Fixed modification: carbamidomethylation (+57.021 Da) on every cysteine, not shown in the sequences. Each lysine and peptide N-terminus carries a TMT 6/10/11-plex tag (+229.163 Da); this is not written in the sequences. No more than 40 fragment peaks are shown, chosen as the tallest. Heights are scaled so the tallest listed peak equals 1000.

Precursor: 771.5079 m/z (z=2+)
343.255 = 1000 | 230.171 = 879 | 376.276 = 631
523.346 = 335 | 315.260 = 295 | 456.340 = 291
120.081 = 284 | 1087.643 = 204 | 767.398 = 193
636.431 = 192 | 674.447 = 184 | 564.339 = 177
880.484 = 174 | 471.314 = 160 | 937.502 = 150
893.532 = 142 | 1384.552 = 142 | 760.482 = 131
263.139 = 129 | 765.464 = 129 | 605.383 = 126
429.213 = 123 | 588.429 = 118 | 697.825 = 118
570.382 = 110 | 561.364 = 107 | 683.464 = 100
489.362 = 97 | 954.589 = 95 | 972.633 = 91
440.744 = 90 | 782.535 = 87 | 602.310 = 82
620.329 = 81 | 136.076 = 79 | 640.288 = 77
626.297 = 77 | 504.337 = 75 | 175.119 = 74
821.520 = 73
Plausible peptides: {"LQVLVGDVLK": 0.99}
PTMs: only the fixed ones; Chemical formula: C66[13C]8H130N14[15N]2O18; Theoretical neutral mass: 1540.9958 Da; Precursor error: +3.5 ppm; Bonds covered: 8 of 9; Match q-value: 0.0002; From protein: rRNA adenine N(6)-methyltransferase (Dimt1, B0BN90); Residues: 107-116; Measured neutral mass: 1541.001 Da
Assignments: 230.171 is cleaved tag; 315.260 is a1; 343.255 is b1; 376.276 is y1; 471.314 is b2; 489.362 is y2; 570.382 is b3; 588.429 is y3; 683.464 is b4; 760.482 is y5; 782.535 is b5; 954.589 is b7; 972.633 is y7

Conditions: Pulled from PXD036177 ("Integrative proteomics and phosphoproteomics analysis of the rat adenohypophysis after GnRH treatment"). The biological source of the sample is Rattus norvegicus. Sample conditions: material: adenohypophysis; multiplexed conditions: negative control and GnRH (gonadorelin) treated. The protease used was trypsin. Spectra were acquired by HCD fragmentation; the instrument was Q Exactive HF.